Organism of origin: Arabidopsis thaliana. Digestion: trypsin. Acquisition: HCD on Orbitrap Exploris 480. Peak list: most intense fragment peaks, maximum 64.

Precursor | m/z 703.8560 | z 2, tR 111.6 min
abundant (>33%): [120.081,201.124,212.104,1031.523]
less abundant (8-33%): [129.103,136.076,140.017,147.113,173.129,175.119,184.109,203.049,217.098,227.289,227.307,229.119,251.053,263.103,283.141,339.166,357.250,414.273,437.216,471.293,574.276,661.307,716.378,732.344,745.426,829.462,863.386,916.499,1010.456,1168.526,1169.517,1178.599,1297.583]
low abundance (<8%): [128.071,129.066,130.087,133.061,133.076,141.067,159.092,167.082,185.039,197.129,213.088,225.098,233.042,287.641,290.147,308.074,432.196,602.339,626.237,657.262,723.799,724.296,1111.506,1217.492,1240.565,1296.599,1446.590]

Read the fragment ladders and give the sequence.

The 2+ precursor ion, m/z 703.8560, has neutral mass 1405.697 Da.

In the y series, reading runs from the C-terminus and begins at water plus a proton (19.018):
y1 147.113: +128.095 = K
y3 357.250: +210.137 = a gap (could be L/I + P, in either order)
y4 471.293: +114.043 = N
y5 602.339: +131.046 = M
y6 716.378: +114.039 = N
y7 829.462: +113.084 = L/I
y8 916.499: +87.037 = S
y9 1031.523: +115.024 = D
y10 1178.599: +147.076 = F
Last y ion to whole peptide (MH+): 228.11 = a gap (could be D + L/I, or E + V, or M + P, or N + N, in either order)

These steps get as far as <gap 228.11>FDSLNMN<gap 210.137>K, leaving the gaps open. I and L are not distinguished.

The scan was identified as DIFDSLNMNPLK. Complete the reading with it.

228.11 Da is DI, whose residues add up to 228.111.
210.137 Da is PL, whose residues add up to 210.137.
The whole peptide comes to 1405.691 Da, against 1405.697 measured.

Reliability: 99%
Peak labels: Imm-F (120.081) | y1-18 (129.103) | y1-17 (130.087) | y1 (147.113) | a2 (201.124) | b2 (229.119) | y3 (357.250) | y4 (471.293) | y5 (602.339) | y6 (716.378) | y7 (829.462) | y8 (916.499) | y9 (1031.523) | y10 (1178.599)